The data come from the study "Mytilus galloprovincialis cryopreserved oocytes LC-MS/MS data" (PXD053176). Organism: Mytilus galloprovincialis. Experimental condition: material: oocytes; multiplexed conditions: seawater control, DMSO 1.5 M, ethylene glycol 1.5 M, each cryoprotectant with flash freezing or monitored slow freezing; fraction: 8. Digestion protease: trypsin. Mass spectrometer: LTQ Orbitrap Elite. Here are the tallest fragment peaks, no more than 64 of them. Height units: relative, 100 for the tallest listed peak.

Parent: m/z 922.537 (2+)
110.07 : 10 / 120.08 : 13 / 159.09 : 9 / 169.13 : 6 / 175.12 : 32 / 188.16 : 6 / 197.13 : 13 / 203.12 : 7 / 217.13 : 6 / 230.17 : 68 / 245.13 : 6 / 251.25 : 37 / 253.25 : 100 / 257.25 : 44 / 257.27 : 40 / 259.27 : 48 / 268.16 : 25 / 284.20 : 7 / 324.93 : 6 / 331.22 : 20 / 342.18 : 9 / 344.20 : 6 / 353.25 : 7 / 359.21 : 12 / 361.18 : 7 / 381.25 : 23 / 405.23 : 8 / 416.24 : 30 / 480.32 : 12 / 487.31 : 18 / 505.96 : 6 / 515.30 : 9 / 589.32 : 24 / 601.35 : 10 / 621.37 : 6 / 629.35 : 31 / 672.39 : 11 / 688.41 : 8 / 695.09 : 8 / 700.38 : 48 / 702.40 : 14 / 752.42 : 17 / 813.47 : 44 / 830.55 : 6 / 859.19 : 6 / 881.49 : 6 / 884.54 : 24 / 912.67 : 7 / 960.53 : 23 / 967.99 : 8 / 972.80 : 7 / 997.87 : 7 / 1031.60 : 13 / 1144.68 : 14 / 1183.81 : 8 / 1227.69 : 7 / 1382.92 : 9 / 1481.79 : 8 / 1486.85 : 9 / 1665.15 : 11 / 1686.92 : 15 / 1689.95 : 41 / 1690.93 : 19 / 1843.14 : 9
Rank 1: (tmt)-EGVNAIFPVALVMVR 99%
Mods: a TMT 6/10/11-plex tag on the N-terminus; Formula: C82[13C]4H143N20[15N]O21S; Calculated monoisotopic mass: 1843.0593 Da; Intensity explained: 47%; Bonds covered: 11 of 14; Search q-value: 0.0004; Neutral mass: 1843.059 Da
Annotated peaks:
110.07 : 10 (?) / 120.08 : 13 (immonium F) / 159.09 : 9 (?) / 169.13 : 6 (?) / 175.12 : 32 (y1) / 188.16 : 6 (?) / 197.13 : 13 (?) / 203.12 : 7 (?) / 217.13 : 6 (?) / 230.17 : 68 (whole tag) / 245.13 : 6 (?) / 251.25 : 37 (?) / 253.25 : 100 (?) / 257.25 : 44 (?) / 257.27 : 40 (?) / 259.27 : 48 (?) / 268.16 : 25 (internal PVA) / 284.20 : 7 (internal VAL) / 324.93 : 6 (?) / 331.22 : 20 (a1) / 342.18 : 9 (internal GVNA) / 344.20 : 6 (internal FPV) / 353.25 : 7 (?) / 359.21 : 12 (b1) / 361.18 : 7 (?) / 381.25 : 23 (internal PVAL) / 405.23 : 8 (y3) / 416.24 : 30 (b2) / 480.32 : 12 (internal PVALV) / 487.31 : 18 (a3) / 505.96 : 6 (?) / 515.30 : 9 (b3) / 589.32 : 24 (?) / 601.35 : 10 (a4) / 621.37 : 6 (?) / 629.35 : 31 (b4) / 672.39 : 11 (a5) / 688.41 : 8 (y6) / 695.09 : 8 (?) / 700.38 : 48 (b5) / 702.40 : 14 (?) / 752.42 : 17 (?) / 813.47 : 44 (b6) / 830.55 : 6 (?) / 859.19 : 6 (?) / 881.49 : 6 (?) / 884.54 : 24 (y8) / 912.67 : 7 (?) / 960.53 : 23 (b7) / 967.99 : 8 (?) / 972.80 : 7 (?) / 997.87 : 7 (?) / 1031.60 : 13 (y9) / 1144.68 : 14 (y10) / 1183.81 : 8 (?) / 1227.69 : 7 (b10) / 1382.92 : 9 (?) / 1481.79 : 8 (?) / 1486.85 : 9 (?) / 1665.15 : 11 (?) / 1686.92 : 15 (?) / 1689.95 : 41 (?) / 1690.93 : 19 (?) / 1843.14 : 9 (?)